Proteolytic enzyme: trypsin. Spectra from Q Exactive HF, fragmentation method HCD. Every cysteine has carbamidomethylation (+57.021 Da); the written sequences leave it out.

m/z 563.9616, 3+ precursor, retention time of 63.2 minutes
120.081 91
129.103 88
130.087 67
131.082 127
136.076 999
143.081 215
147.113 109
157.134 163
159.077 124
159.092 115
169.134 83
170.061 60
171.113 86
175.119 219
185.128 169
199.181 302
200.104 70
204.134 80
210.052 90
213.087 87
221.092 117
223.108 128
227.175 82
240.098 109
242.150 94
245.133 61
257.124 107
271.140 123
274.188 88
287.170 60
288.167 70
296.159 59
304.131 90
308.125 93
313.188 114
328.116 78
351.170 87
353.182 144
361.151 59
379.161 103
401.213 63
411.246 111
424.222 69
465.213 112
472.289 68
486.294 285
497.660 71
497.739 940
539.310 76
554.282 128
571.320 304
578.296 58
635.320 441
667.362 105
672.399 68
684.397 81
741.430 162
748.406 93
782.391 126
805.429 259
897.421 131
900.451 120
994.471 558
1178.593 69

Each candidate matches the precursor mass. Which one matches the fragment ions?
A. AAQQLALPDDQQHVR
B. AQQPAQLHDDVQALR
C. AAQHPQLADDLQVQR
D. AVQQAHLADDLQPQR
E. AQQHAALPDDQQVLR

Option A, AAQQLALPDDQQHVR. Matching b and y ions: 13 for A, 2 for B, 3 for C, 4 for D and 3 for E.

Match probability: 99%
Peak identities: 143.081 (b2), 175.119 (y1), 271.140 (b3), 274.188 (y2), 313.188 (internal QLA), 328.116 (internal PDD), 411.246 (y3), 497.739 (y8(2+)), 539.310 (y4), 554.282 (y9(2+)), 667.362 (y5), 782.391 (y6), 897.421 (y7), 994.471 (y8), 1178.593 (y10)